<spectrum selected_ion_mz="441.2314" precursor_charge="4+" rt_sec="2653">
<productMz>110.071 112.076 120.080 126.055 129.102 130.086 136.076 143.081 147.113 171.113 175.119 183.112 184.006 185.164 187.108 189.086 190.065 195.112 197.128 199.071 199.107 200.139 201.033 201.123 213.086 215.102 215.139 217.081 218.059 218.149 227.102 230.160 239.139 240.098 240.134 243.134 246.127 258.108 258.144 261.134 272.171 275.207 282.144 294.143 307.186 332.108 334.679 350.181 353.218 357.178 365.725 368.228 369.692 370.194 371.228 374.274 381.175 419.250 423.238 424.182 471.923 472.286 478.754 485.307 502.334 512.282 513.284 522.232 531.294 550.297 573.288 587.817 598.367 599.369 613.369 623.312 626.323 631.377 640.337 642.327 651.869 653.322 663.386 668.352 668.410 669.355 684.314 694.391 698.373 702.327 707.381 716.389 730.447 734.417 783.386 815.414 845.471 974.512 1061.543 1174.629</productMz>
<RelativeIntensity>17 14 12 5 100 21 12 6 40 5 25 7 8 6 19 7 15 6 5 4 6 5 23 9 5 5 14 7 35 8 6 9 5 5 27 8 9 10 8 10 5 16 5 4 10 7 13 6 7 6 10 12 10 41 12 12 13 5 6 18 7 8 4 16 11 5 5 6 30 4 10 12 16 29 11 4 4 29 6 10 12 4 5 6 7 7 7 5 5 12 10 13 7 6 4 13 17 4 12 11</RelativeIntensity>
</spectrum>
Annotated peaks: 129.102 -> y1-H2O | 147.113 -> y1 | 218.059 -> b2 | 631.377 -> y5 | 130.086 -> y1-NH3 | 845.471 -> y7 | 485.307 -> y4-NH3 | 275.207 -> y2 | 190.065 -> a2 | 716.389 -> y12^2 | 651.869 -> y11^2 | 1061.543 -> y9 | 374.274 -> y3 | 587.817 -> y10^2 | 371.228 -> internal IEK | 613.369 -> y5-H2O | 502.334 -> y4 | 1174.629 -> y10 | 707.381 -> y12-H2O^2 | 365.725 -> y6^2 | 307.186 -> y5-H2O^2 | 730.447 -> y6 | 332.108 -> internal SED | 353.218 -> internal IEK-H2O | 423.238 -> y7^2 | 357.178 -> internal VEQ | 974.512 -> y8 | 478.754 -> y8-H2O^2
What it could be: {"GC[Carbamidomethyl]IEKLSEDVEQVKK": "99%"}
Modifications: carbamidomethylation on C2; Chemical formula: C74H128N20O27S; Error: -0.8 ppm; Organism: Homo sapiens; Precursor neutral mass: 1760.896 Da; Residues whose order the peaks leave open: G1-C2

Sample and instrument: Taxon: Homo sapiens. Recorded for this sample: clinical group: histologically normal; time: adult; material: frontal cortex; extract: basic reversed-phase peptide fractionation; method: basic reversed-phase fractionation, LTQ Orbitrap Elite; fraction: 10. Proteins were proteolysed with trypsin. The method of fragmentation was HCD.